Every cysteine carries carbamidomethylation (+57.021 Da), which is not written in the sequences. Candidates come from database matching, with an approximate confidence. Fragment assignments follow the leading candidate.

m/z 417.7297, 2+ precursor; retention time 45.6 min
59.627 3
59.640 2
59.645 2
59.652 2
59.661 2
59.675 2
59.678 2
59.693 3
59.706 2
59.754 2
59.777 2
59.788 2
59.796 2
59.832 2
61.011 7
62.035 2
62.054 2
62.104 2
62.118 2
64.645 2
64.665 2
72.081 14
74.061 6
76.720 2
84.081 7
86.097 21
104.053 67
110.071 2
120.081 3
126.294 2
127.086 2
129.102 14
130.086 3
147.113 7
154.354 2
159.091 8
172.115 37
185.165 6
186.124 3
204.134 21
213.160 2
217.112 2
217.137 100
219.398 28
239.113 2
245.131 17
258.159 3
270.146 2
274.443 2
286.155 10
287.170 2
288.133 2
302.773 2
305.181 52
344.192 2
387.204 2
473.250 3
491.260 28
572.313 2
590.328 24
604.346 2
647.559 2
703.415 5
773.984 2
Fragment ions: y1 (147.113), y2 (204.134), y3 (305.181), y4 (491.260), y5 (590.328), y6 (703.415), b2 (245.131), y1-18 (129.102), y1-17 (130.086), y2-18 (186.124), y3-18 (287.170), y4-18 (473.250), y5-18 (572.313), a2 (217.137), int LV-28 (185.165), int LV (213.160), int VW-28 (258.159), int VW (286.155), int WT (288.133), int VWT (387.204), imm. V (72.081), imm. T (74.061), imm. K-17 (84.081), imm. L/I (86.097), imm. M (104.053), imm. W (159.091)
Proposed sequence: MLVWTGK
How sure: 99%
Lower-ranked matches: none in contention
Mods: none
Theoretical neutral mass: 833.4469 Da
Intensity explained: 75%
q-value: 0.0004

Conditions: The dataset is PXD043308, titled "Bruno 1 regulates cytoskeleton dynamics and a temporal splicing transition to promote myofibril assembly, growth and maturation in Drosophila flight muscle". The sample material stems from Drosophila melanogaster. Sample details: material: flight muscle. For digestion, trypsin was used. How were the spectra acquired? On Q Exactive HF, using HCD.